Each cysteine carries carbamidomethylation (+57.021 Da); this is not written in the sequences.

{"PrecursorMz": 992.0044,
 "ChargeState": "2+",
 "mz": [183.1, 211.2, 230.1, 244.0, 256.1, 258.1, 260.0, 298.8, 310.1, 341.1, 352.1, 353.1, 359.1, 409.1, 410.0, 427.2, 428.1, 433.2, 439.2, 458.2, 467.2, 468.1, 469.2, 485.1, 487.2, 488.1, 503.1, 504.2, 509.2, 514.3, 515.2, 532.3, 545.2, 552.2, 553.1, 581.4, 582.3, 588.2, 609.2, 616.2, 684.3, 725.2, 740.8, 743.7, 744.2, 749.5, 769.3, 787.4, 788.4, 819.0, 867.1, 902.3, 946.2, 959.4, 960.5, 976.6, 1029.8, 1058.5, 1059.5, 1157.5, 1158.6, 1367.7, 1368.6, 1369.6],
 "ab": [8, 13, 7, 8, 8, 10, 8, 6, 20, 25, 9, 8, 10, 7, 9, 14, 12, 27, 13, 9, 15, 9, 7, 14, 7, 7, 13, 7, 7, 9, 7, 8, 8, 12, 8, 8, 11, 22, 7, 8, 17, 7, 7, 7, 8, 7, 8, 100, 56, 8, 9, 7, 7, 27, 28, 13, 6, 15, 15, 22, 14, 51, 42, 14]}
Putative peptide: EGGDSGIPIVVGDPASVSAQK
Assignment confidence: 99%
Modified residues: none | Elemental formula: C84H139N23O32 | Calculated mass: 1981.9956 Da | Precursor mass error: -0.7 ppm | Cleavages seen: 11 of 20 | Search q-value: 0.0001
Fragment matches: 244.0 [b3]; 258.1 [y2-NH3]; 341.1 [b4-H2O]; 359.1 [b4]; 433.2 [y4]; 485.1 [b6-H2O]; 503.1 [b6]; 514.3 [y5-H2O]; 532.3 [y5]; 588.2 [a7]; 616.2 [b7]; 684.3 [y14^2]; 740.8 [y15^2]; 769.3 [y16^2 or y8-H2O]; 787.4 [y8]; 788.4 [y8 13C]; 902.3 [y9]; 959.4 [y10]; 1058.5 [y11]; 1157.5 [y12]; 1158.6 [y12 13C]; 1367.7 [y14]; 1368.6 [y14 13C]

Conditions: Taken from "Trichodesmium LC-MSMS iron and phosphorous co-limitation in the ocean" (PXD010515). Taxon: Trichodesmium erythraeum IMS101. The sample: strain: IMS101. Protease: trypsin. Note that the instrument was Orbitrap Fusion. Fragment masses are of low resolution, good to about 0.5 m/z.